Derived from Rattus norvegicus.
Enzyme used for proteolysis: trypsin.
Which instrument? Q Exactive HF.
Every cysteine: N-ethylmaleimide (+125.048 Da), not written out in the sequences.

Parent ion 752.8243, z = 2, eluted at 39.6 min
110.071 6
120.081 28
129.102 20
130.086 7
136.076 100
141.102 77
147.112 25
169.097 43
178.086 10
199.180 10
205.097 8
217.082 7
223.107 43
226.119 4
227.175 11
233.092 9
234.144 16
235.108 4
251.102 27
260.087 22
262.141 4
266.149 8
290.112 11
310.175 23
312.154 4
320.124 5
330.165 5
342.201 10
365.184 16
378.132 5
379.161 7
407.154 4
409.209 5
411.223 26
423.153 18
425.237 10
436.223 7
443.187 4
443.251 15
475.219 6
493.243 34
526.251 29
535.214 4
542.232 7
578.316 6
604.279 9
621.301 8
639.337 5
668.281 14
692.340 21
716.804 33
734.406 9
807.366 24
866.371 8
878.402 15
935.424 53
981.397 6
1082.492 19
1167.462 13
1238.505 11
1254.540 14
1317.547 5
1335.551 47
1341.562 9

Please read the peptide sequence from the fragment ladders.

Precursor m/z 752.8243, charge 2+, neutral mass 1503.634 Da.

y series, C-terminal end first, starting from the mass of water plus a proton (19.018):
y1 147.112: +128.094 = K
y2 234.144: +87.032 = S
y3 365.184: +131.040 = M
y4 436.223: +71.039 = A
y5 493.243: +57.020 = G
y6 621.301: +128.058 = Q
y7 692.340: +71.039 = A
y8 807.366: +115.026 = D
y9 878.402: +71.036 = A
y10 935.424: +57.022 = G
y11 1082.492: +147.068 = F
y13 1254.540: +172.048 = perhaps D + G (order unknown)
y14 1341.562: +87.022 = S
Difference between MH+ and the last y ion: 163.08 = Y

We read the b series from the N-terminus, starting from a proton (1.007):
b2 251.102: +250.095 = perhaps S + Y (order unknown)
b4 423.153: +172.051 = perhaps D + G (order unknown)

That gives YS<172.051>FGADAQGAMSK; these steps do not settle the rest.

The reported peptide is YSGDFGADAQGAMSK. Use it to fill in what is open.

GD weighs 172.048, for the gap of 172.051.
Peptide mass: 1503.630 Da (calculated).

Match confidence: secure, 99%
Identified fragments: immonium F = 120.08, y1-18 = 129.10, y1-17 = 130.09, immonium Y = 136.08, y1 = 147.11, internal-FG = 205.10, a2 = 223.11, b2-18 = 233.09, y2 = 234.14, b2 = 251.10, internal-SGD = 260.09, b3-18 = 290.11, internal-GDF = 320.12, y3 = 365.18, internal-SGDF = 407.15, b4 = 423.15, y4 = 436.22, y5 = 493.24, y6-17 = 604.28, y6 = 621.30, y7 = 692.34, y8 = 807.37, y9 = 878.40, y10 = 935.42, y11 = 1082.49, y13 = 1254.54, y14 = 1341.56